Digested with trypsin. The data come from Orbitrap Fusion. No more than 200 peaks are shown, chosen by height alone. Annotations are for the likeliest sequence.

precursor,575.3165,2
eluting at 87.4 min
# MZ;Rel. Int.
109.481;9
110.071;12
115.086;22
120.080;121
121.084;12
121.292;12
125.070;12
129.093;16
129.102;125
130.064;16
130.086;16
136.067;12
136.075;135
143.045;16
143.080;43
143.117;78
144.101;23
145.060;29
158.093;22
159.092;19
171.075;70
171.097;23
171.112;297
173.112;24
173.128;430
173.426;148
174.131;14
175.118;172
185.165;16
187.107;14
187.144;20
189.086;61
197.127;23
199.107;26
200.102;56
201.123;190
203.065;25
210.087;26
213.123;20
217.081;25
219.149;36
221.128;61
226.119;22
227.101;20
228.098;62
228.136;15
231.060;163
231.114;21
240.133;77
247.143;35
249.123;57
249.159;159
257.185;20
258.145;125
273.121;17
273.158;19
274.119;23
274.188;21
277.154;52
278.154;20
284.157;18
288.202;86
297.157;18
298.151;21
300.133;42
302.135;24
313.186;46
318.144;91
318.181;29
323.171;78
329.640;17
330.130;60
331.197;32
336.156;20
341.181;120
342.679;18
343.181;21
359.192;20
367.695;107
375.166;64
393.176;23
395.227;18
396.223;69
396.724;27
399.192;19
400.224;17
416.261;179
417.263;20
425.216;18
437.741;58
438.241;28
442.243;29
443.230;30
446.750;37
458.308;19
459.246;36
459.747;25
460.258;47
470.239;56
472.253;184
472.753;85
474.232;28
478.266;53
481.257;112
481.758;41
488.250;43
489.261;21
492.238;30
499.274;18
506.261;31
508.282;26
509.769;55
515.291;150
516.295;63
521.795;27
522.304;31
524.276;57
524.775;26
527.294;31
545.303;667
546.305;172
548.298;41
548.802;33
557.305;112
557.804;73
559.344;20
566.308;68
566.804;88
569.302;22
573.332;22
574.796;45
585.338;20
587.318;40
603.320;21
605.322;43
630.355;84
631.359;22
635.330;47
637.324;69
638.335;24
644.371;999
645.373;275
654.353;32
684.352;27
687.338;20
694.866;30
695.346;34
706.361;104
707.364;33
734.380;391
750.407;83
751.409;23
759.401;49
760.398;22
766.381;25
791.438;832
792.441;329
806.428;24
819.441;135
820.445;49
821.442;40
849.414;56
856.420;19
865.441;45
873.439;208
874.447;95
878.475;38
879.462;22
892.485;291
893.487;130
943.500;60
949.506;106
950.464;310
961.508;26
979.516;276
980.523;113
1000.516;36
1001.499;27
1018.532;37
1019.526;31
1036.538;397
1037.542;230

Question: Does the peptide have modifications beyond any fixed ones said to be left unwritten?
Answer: No.

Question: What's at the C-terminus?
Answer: Arginine, i.e. R.

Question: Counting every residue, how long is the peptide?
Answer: It has 10 residues.

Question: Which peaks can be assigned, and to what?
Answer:
| m/z | ion |
|---|---|
| 175.118 | y1 |
| 288.202 | y2 |
| 416.261 | y3 |
| 545.303 | y4 |
| 644.371 | y5 |
| 791.438 | y6 |
| 396.223 | y6^2 |
| 892.485 | y7 |
| 446.750 | y7^2 |
| 979.516 | y8 |
| 1036.538 | y9 |
| 171.112 | b2 |
| 258.145 | b3 |
| 359.192 | b4 |
| 506.261 | b5 |
| 605.322 | b6 |
| 158.093 | y1-17 |
| 527.294 | y4-18 |
| 437.741 | y7-18^2 |
| 961.508 | y8-18 |
| 481.257 | y8-18^2 |
| 1018.532 | y9-18 |
| 509.769 | y9-18^2 |
| 240.133 | b3-18 |
| 341.181 | b4-18 |
| 488.250 | b5-18 |
| 587.318 | b6-18 |
| 143.117 | a2 |
| 331.197 | a4 |
| 478.266 | a5 |
| 566.308 | precursor-18^2 |
| 566.804 | precursor-17^2 |
| 145.060 | internal GS |
| 171.075 | internal ST-18 |
| 189.086 | internal ST |
| 219.149 | internal FV-28 |
| 221.128 | internal TF-28 |
| 231.114 | internal TF-18 |
| 247.143 | internal FV |
| 249.123 | internal TF |
| 318.144 | internal STF-18 |
| 336.156 | internal STF |
| 393.176 | internal GSTF |
| 120.080 | immonium F |
| 121.084 | immonium F 13C |
| 396.724 | y6^2 13C |
| 417.263 | y3 13C |
| 438.241 | y7-18^2 13C |
| 481.758 | y8-18^2 13C |
| 546.305 | y4 13C |
| 645.373 | y5 13C |
| 792.441 | y6 13C |
| 893.487 | y7 13C |
| 980.523 | y8 13C |
| 1037.542 | y9 13C |

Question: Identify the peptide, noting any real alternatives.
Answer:
#1 LGSTFVEQLR [99%]

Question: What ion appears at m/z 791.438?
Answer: The signal at m/z 791.438 corresponds to y6, namely the last 6 residues (FVEQLR), charge 1+.

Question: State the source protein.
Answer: Diaminopimelate epimerase (dapF, C0CXE0, [Clostridium] asparagiforme), residues 274 to 283.